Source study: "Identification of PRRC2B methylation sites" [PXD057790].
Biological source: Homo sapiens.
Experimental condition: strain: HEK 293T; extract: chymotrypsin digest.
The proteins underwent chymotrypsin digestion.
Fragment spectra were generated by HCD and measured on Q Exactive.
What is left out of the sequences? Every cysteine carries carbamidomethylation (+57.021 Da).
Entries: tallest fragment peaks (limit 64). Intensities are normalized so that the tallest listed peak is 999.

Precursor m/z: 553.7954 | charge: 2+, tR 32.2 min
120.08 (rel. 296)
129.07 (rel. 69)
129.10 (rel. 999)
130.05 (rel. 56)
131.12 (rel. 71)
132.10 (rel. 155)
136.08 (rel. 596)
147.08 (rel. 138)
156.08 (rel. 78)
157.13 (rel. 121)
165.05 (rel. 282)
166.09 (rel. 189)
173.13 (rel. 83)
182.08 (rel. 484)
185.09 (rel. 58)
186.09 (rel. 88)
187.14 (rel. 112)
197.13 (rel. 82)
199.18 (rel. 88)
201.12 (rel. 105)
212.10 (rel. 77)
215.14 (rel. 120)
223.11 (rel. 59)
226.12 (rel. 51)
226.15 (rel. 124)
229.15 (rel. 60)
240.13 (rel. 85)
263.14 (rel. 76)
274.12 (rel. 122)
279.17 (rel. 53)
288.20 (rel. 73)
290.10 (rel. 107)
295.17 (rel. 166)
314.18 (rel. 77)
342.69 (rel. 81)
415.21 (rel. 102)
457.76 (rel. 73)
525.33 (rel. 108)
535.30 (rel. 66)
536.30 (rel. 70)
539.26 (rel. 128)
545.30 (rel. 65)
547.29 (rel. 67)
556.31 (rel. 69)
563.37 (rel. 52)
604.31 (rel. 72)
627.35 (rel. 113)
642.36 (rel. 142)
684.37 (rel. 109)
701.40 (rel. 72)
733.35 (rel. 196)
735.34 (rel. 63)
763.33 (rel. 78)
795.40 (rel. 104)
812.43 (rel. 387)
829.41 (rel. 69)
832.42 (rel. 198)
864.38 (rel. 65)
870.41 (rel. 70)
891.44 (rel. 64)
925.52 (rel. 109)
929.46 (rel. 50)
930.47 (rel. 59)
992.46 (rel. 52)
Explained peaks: y1 +Y (182.08), y2 +L (295.17), b5 (556.31), b6 +A (627.35), b6 2+ (314.18), b7 +G (684.37), b7 2+ (342.69), b8 +Q (812.43), b9 +L (925.52), b8-NH3 (795.40), imm. Y (136.08)
Possible sequences:
1. KIEANAGQLY [99%]
Chemical formula: C49H79N13O16 | Monoisotopic mass: 1105.5768 Da | Error: -0.5 ppm | Cleavages seen: 5 of 9 | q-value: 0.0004 | From protein: U4/U6 small nuclear ribonucleoprotein Prp3 (PRPF3, O43395) | Position in protein: 559-568 | Species: Homo sapiens | Order taken from the database: K1-N5